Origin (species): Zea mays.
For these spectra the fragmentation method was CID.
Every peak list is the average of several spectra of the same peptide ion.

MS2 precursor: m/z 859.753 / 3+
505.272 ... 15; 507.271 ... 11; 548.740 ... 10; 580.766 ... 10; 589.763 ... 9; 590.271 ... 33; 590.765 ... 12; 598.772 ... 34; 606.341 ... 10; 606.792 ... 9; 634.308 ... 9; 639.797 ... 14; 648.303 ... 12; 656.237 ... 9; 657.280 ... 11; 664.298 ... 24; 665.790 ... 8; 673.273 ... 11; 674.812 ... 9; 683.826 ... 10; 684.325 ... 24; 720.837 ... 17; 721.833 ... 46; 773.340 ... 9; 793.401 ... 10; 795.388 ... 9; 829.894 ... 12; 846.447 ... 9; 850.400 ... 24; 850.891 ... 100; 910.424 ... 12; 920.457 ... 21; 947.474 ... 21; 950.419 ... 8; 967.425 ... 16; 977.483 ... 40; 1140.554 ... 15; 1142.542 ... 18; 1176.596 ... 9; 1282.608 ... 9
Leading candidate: SISEHVEQGQTVAAYGGAGMVLMNK, 90%
Modified residues: none
Chemical formula: C109H177N31O37S2
Calculated mass: 2576.2363 Da
Bonds covered: 9 of 24
Residues the ladder does not order: S1-Q8, Q10-T11, G17-V21, L22-K25
Fragment assignments: y4 at 505.27 | y9 at 920.46 | y10 at 977.48 | y11 at 1140.55 | y13 at 1282.61 | b8 at 910.42 | b9 at 967.43 | b11++ at 598.77 | b12++ at 648.30 | b13++ at 683.83 | b9-NH3 at 950.42 | b11-H2O++ at 589.76 | b11-NH3++ at 590.27 | b12-NH3++ at 639.80 | b13-H2O++ at 674.81 | b11-NH3++ M+1 at 590.77